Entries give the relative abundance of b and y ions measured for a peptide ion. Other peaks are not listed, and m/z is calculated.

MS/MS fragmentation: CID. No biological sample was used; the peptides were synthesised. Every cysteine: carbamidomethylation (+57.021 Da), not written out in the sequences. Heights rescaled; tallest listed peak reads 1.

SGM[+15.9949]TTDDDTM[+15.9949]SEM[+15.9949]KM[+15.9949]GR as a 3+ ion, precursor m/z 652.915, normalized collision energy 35
292.096 | 0.040 b(3)
393.144 | 0.040 b(4)
435.694 | 0.020 y(7)++
494.192 | 0.020 b(5)
559.736 | 0.080 y(9)++
609.218 | 0.030 b(6)
617.249 | 0.040 y(10)++
674.763 | 0.120 y(11)++
724.245 | 0.020 b(7)
732.276 | 0.400 y(12)++
783.349 | 0.540 y(6)
833.324 | 1.000 y(14)++
839.272 | 0.020 b(8)
906.841 | 0.050 y(15)++

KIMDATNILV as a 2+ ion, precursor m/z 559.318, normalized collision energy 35
231.170 | 0.120 y(2)
242.186 | 0.010 b(2)
344.254 | 0.010 y(3)
373.227 | 0.030 b(3)
444.236 | 0.320 b(8)++
458.297 | 0.040 y(4)
488.254 | 0.020 b(4)
500.778 | 1.000 b(9)++
660.339 | 0.070 b(6)
745.409 | 0.030 y(7)
774.381 | 0.040 b(7)
887.466 | 0.470 b(8)
1000.550 | 0.120 b(9)

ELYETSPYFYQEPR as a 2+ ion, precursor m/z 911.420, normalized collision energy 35
272.172 | 0.060 y(2)
401.214 | 0.040 y(3)
406.197 | 0.020 b(3)
529.273 | 0.070 y(4)
535.240 | 0.030 b(4)
636.288 | 0.060 b(5)
692.336 | 0.250 y(5)
708.825 | 0.020 y(11)++
723.320 | 0.150 b(6)
790.357 | 0.170 y(12)++
839.405 | 0.110 y(6)
846.899 | 0.010 y(13)++
983.436 | 0.030 b(8)
1002.468 | 0.020 y(7)
1099.521 | 1.000 y(8)
1130.504 | 0.060 b(9)
1186.553 | 0.380 y(9)
1287.600 | 0.180 y(10)
1293.567 | 0.030 b(10)
1416.643 | 0.090 y(11)
1421.626 | 0.050 b(11)
1550.669 | 0.080 b(12)

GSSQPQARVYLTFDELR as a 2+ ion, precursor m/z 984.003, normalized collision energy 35
288.203 | 0.130 y(2)
417.246 | 0.490 y(3)
456.238 | 0.020 b(9)++
528.772 | 0.040 y(8)++
532.273 | 0.070 y(4)
578.306 | 0.040 y(9)++
585.263 | 0.090 b(6)
644.836 | 0.030 b(12)++
656.300 | 0.070 b(7)
679.341 | 0.080 y(5)
691.875 | 0.040 y(11)++
718.370 | 0.020 b(13)++
755.904 | 0.020 y(12)++
775.884 | 0.030 b(14)++
780.389 | 0.200 y(6)
804.431 | 0.160 y(13)++
812.401 | 0.170 b(8)
840.405 | 0.050 b(15)++
868.460 | 0.250 y(14)++
893.473 | 0.220 y(7)
896.947 | 0.050 b(16)++
911.469 | 0.190 b(9)
955.492 | 0.300 y(16)++
1056.536 | 0.190 y(8)
1074.533 | 0.100 b(10)
1155.604 | 0.230 y(9)
1187.617 | 0.140 b(11)
1288.664 | 0.080 b(12)
1311.706 | 0.020 y(10)
1382.743 | 0.440 y(11)
1435.733 | 0.130 b(13)
1510.801 | 0.010 y(12)
1550.760 | 1.000 b(14)
1607.854 | 0.010 y(13)
1679.802 | 0.300 b(15)
1792.886 | 0.090 b(16)

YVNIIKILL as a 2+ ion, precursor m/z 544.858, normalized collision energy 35
245.186 | 0.140 y(2)
263.139 | 0.330 b(2)
300.228 | 0.020 y(5)++
358.270 | 0.040 y(3)
377.182 | 0.250 b(3)
413.792 | 0.090 y(7)++
422.768 | 0.070 b(7)++
463.326 | 0.050 y(8)++
479.310 | 0.220 b(8)++
486.365 | 0.250 y(4)
490.266 | 0.420 b(4)
599.449 | 0.830 y(5)
603.350 | 0.270 b(5)
712.533 | 0.170 y(6)
731.445 | 0.040 b(6)
826.576 | 1.000 y(7)
844.529 | 0.410 b(7)
925.644 | 0.020 y(8)
957.613 | 0.480 b(8)

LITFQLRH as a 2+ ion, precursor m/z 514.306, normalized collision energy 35
156.077 | 0.160 y(1)
227.175 | 0.190 b(2)
277.164 | 0.020 y(4)++
312.178 | 0.120 y(2)
328.223 | 0.100 b(3)
350.698 | 0.030 y(5)++
401.222 | 1.000 y(6)++
425.262 | 0.200 y(3)
436.771 | 0.060 b(7)++
457.764 | 0.220 y(7)++
475.292 | 0.020 b(4)
553.320 | 0.270 y(4)
603.350 | 0.050 b(5)
700.389 | 0.260 y(5)
716.434 | 0.030 b(6)
801.437 | 0.880 y(6)
872.535 | 0.490 b(7)

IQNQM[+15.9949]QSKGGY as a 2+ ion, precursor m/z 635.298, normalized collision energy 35
182.081 | 0.030 y(1)
239.103 | 0.030 y(2)
242.150 | 0.270 b(2)
296.124 | 0.090 y(3)
356.193 | 0.080 b(3)
424.219 | 0.290 y(4)
457.705 | 0.020 y(8)++
484.251 | 0.090 b(4)
487.740 | 0.060 b(8)++
511.251 | 0.320 y(5)
514.727 | 0.150 y(9)++
516.251 | 0.140 b(9)++
544.761 | 0.290 b(10)++
578.756 | 0.160 y(10)++
639.310 | 0.010 y(6)
759.345 | 0.130 b(6)
786.345 | 0.250 y(7)
846.377 | 0.170 b(7)
914.404 | 0.090 y(8)
974.472 | 0.270 b(8)
1028.447 | 1.000 y(9)
1031.494 | 0.040 b(9)
1088.515 | 0.040 b(10)
1156.505 | 0.020 y(10)

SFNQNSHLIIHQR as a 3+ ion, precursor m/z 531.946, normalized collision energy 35
235.108 | 0.060 b(2)
303.178 | 0.010 y(2)
333.706 | 0.010 y(5)++
390.248 | 0.010 y(6)++
440.236 | 0.060 y(3)
458.777 | 0.020 y(7)++
464.717 | 0.010 b(8)++
502.293 | 0.040 y(8)++
521.259 | 0.040 b(9)++
553.320 | 0.060 y(4)
559.315 | 0.090 y(9)++
623.344 | 0.070 y(10)++
646.331 | 0.010 b(11)++
666.405 | 0.030 y(5)
680.366 | 1.000 y(11)++
710.360 | 0.020 b(12)++
753.900 | 0.020 y(12)++

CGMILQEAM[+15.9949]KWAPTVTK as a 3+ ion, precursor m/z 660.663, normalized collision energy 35
218.059 | 0.047 b(2)
248.160 | 0.016 y(2)
347.229 | 0.016 y(3)
349.100 | 0.375 b(3)
401.727 | 0.031 y(7)++
448.277 | 0.016 y(4)
462.184 | 0.109 b(4)
465.774 | 0.047 y(8)++
539.292 | 0.047 y(9)++
545.329 | 0.406 y(5)
574.810 | 0.219 y(10)++
575.268 | 0.141 b(5)
589.772 | 0.047 b(10)++
616.366 | 0.250 y(6)
639.332 | 0.469 y(11)++
682.812 | 0.078 b(11)++
703.327 | 0.219 b(6)
718.330 | 0.188 b(12)++
759.903 | 1.000 y(13)++
766.857 | 0.031 b(13)++
802.446 | 0.094 y(7)
816.445 | 0.719 y(14)++
817.380 | 0.156 b(14)++
832.369 | 0.047 b(7)
866.915 | 0.047 b(15)++
881.965 | 0.344 y(15)++
903.406 | 0.031 b(8)
910.476 | 0.094 y(16)++
917.438 | 0.047 b(16)++
930.541 | 0.016 y(8)
1050.442 | 0.031 b(9)
1148.613 | 0.016 y(10)

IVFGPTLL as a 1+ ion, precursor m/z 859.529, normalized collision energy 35
443.286 | 0.140 y(4)
500.308 | 0.190 y(5)
615.350 | 0.120 b(6)
647.376 | 0.690 y(6)
728.434 | 1.000 b(7)
746.445 | 0.020 y(7)

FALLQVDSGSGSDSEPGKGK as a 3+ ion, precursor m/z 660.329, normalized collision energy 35
219.113 | 0.100 b(2)
332.229 | 0.160 y(3)
351.693 | 0.010 y(7)++
445.281 | 0.070 b(4)
481.233 | 0.020 y(10)++
486.303 | 0.080 y(5)
524.749 | 0.020 y(11)++
553.260 | 0.040 y(12)++
573.340 | 0.050 b(5)
596.776 | 0.070 y(13)++
615.346 | 0.030 y(6)
654.289 | 0.040 y(14)++
672.408 | 0.020 b(6)
702.378 | 0.040 y(7)
703.823 | 0.280 y(15)++
767.853 | 0.940 y(16)++
787.435 | 0.030 b(7)
817.405 | 0.010 y(8)
824.395 | 0.920 y(17)++
880.937 | 1.000 y(18)++
904.437 | 0.020 y(9)
916.937 | 0.130 b(19)++
1192.544 | 0.010 y(13)

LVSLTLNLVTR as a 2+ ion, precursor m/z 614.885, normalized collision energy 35
175.119 | 0.020 y(1)
213.160 | 0.190 b(2)
276.167 | 0.250 y(2)
300.192 | 0.100 b(3)
301.685 | 0.020 y(5)++
375.235 | 0.200 y(3)
408.751 | 0.020 y(7)++
413.276 | 0.050 b(4)
465.293 | 0.020 y(8)++
488.319 | 0.130 y(4)
508.809 | 0.190 y(9)++
514.324 | 0.160 b(5)
558.343 | 0.100 y(10)++
602.362 | 0.470 y(5)
627.408 | 0.080 b(6)
715.446 | 0.430 y(6)
741.451 | 0.060 b(7)
816.494 | 0.700 y(7)
854.535 | 0.090 b(8)
929.578 | 0.140 y(8)
953.603 | 0.130 b(9)
1016.610 | 1.000 y(9)
1054.651 | 0.060 b(10)
1115.678 | 0.020 y(10)